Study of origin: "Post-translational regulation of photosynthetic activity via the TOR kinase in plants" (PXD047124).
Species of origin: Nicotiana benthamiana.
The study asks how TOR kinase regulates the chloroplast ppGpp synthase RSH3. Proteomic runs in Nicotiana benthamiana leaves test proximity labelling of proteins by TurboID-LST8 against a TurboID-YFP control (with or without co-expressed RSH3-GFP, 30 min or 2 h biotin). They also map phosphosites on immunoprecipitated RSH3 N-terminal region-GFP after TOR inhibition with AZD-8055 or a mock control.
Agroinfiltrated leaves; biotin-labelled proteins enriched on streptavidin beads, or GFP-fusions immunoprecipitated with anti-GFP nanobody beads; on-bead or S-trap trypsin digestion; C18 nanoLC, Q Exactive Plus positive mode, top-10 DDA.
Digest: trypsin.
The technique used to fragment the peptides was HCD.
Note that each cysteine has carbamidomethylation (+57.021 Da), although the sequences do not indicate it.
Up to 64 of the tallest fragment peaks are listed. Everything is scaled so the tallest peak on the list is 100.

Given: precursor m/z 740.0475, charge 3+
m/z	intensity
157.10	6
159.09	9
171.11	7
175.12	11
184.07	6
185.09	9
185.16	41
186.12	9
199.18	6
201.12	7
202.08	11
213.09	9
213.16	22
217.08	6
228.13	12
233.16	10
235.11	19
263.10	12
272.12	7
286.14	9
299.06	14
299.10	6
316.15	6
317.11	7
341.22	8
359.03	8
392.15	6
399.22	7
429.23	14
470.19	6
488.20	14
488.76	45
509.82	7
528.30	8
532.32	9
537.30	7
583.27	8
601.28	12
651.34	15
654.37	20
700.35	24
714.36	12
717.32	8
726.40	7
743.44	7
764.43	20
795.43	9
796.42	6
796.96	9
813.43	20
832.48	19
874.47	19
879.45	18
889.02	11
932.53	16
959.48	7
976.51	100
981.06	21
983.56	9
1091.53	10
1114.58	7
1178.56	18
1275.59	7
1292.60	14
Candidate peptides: none found
Precursor neutral mass: 2217.121 Da